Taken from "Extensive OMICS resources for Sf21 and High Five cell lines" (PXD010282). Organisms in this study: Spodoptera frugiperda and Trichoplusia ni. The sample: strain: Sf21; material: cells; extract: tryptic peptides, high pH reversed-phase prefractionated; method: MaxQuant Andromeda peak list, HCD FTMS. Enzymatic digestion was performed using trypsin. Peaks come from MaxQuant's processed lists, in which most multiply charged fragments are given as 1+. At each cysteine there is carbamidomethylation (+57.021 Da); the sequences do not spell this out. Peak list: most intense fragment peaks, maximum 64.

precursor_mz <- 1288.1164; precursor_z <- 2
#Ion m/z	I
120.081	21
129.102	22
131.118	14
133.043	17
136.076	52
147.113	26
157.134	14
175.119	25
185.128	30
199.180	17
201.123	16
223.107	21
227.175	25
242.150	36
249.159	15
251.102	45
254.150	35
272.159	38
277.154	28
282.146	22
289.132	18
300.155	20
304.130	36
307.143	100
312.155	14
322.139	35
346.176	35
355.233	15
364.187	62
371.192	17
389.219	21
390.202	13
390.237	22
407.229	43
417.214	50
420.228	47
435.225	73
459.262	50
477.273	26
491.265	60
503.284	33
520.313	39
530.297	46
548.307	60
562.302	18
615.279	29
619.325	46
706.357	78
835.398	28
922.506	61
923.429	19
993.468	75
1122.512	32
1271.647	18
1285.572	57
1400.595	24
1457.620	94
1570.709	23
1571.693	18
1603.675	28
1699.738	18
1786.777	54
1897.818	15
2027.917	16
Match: LASYLLQSELGDYEASESGAALCK, probability 99%
Mods: only the fixed ones; Formula: C111H175N27O41S; Precursor mass error: +0.9 ppm; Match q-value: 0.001; Measured neutral mass: 2574.218 Da; Cleavage: one end was not made by the enzyme
Peak assignments:
* 307.14 = y2
* 1457.62 = y14
* 706.36 = y7
* 993.47 = y10
* 435.23 = b4
* 364.19 = internal SYL
* 491.27 = y4
* 548.31 = b5
* 1285.57 = y12
* 1786.78 = y17
* 136.08 = imm(Y)
* 417.21 = b4-H2O
* 420.23 = y3
* 619.33 = y6
* 530.30 = b5-H2O
* 251.10 = internal SY
* 407.23 = a4
* 520.31 = a5
* 272.16 = b3
* 242.15 = internal LQ
* 304.13 = internal ASY-H2O
* 322.14 = internal ASY
* 254.15 = b3-H2O
* 346.18 = internal SYL-H2O
* 1122.51 = y11
* 185.13 = b2
* 835.40 = y8
* 277.15 = internal YL
* 147.11 = y1
* 477.27 = internal SYLL
* 227.18 = internal LL
* 1400.60 = y13
* 1570.71 = y15
* 129.10 = y1-H2O
* 282.15 = internal ELG-H2O
* 390.24 = internal YLL
* 223.11 = internal SY-CO
* 300.16 = internal ELG
* 562.30 = y5
* 289.13 = y2-H2O
* 1699.74 = y16
* 133.04 = imm(C(cam))
* 199.18 = internal LL-CO
* 2027.92 = y19
* 355.23 = internal LLQ
* 1897.82 = y18-NH3
* 249.16 = internal YL-CO
* 157.13 = a2